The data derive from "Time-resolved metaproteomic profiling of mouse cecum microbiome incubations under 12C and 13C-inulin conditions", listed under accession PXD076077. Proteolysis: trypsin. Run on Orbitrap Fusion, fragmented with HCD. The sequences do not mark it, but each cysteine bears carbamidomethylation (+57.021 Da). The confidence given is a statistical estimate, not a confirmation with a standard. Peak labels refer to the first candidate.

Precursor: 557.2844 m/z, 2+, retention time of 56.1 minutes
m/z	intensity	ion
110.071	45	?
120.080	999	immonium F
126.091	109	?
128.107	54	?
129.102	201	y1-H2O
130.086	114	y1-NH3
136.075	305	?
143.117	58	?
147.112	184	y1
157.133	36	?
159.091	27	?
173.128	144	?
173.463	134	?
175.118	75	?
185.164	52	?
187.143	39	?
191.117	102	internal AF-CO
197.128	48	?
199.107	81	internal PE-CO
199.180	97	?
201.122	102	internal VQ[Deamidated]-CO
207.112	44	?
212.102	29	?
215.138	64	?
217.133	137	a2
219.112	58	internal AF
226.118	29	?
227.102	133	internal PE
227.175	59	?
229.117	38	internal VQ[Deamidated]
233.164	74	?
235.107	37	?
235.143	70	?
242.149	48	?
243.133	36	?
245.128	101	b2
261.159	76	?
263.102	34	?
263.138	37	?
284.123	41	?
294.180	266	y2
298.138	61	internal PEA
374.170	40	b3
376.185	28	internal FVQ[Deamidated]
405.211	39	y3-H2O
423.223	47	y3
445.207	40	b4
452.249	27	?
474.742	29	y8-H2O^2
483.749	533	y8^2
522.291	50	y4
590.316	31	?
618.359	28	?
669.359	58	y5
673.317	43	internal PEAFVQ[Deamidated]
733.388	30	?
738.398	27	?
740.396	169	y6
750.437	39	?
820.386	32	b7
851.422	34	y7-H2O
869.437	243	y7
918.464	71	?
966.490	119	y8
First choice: FPEAFVQ[Deamidated]FK [near certain]
Molecular formula: C56H76N10O14
Error: -0.0 ppm
Share of listed intensity explained: 65%
Residues the ladder does not order: none